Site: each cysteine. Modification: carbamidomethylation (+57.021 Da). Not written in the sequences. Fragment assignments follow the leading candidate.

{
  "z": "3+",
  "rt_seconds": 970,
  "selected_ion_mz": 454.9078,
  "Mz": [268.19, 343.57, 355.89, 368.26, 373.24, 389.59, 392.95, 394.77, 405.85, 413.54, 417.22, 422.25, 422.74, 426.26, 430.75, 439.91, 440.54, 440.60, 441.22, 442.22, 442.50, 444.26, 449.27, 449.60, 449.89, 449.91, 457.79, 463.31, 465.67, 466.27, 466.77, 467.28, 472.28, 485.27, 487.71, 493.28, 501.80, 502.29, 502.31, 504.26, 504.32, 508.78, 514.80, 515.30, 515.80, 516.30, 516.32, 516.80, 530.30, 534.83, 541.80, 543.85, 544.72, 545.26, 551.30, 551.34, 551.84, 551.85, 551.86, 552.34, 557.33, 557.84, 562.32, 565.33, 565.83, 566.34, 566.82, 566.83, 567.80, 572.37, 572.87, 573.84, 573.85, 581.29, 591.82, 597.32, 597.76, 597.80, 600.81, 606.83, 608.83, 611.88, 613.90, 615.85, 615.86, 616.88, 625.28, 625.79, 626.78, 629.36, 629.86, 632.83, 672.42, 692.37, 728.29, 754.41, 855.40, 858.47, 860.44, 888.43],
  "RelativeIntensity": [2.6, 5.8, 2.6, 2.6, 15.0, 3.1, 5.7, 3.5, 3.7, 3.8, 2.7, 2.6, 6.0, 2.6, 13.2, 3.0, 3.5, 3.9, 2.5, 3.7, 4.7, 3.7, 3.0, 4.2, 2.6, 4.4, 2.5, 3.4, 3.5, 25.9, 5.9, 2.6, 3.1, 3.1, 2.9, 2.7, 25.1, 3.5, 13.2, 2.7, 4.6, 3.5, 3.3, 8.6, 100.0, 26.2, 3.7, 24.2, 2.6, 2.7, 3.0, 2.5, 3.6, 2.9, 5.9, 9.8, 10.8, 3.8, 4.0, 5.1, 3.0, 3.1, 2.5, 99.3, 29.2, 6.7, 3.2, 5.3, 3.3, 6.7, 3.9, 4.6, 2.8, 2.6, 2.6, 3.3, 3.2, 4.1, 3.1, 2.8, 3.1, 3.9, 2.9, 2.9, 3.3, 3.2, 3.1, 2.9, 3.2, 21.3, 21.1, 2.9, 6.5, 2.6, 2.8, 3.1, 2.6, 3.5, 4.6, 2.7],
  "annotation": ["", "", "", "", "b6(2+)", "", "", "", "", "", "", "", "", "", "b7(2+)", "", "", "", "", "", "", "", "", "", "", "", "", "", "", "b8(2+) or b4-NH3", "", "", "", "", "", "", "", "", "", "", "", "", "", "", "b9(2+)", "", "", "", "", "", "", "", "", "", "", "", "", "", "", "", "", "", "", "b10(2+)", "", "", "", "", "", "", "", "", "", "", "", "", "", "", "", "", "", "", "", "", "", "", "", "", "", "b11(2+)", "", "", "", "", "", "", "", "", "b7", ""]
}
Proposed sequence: IGRRFDDAVVQS (prob. 99%)
Elemental formula: C58H95N19O19
Explained intensity: 38%
Bond coverage: 5 of 11
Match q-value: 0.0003
Taxon: Homo sapiens
Specificity: one end was not made by the enzyme

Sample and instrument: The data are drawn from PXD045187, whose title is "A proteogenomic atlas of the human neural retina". The sample under study is from Homo sapiens. Conditions of this sample: material: neural retina; clinical group: healthy (no visual impairment). The digesting enzyme was chymotrypsin. The experiment used timsTOF Pro 2 as its mass spectrometer. Fragment tolerance: 0.5 m/z.